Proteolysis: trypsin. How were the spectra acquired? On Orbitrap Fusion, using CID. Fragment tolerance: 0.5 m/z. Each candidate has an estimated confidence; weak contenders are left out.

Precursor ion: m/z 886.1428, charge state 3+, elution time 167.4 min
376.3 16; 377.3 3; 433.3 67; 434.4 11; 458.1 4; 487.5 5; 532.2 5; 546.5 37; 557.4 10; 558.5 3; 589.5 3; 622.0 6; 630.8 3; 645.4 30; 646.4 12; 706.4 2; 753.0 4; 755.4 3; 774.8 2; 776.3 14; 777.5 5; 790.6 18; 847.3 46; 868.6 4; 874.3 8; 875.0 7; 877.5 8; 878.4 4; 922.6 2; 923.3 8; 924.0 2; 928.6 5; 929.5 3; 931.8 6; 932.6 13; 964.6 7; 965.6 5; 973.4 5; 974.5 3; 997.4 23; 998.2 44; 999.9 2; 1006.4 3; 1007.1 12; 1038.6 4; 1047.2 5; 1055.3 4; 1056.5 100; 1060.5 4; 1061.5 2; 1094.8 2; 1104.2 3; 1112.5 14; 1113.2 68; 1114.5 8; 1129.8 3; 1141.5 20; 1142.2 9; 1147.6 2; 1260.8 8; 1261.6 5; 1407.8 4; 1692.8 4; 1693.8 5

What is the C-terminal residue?
Lysine, written K.

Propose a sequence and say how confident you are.
[+229.1629]-DIVGC[+57.0215]QASSIFDGLSTMVIGK[+229.1629]
Est. probability: 99%

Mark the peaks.
376.3: y1
433.3: y2
546.5: y3
645.4: y4
776.3: y5
877.5: y6
964.6: y7
755.4: y12++
557.4: b3
973.4: b7
1060.5: b8
1147.6: b9
1260.8: b10
630.8: b10++
1407.8: b11
790.6: b13++
1692.8: b14
847.3: b14++
1006.4: b17++
1112.5: b19++
1141.5: b20++
622.0: b10-H2O++
753.0: b12-H2O++
997.4: b17-H2O++
1047.2: b18-H2O++
377.3: y1 13C
434.4: y2 13C
558.5: b3 13C
646.4: y4 13C
878.4: y6 13C
965.6: y7 13C
974.5: b7 13C
1061.5: b8 13C
1261.6: b10 13C
1693.8: b14 13C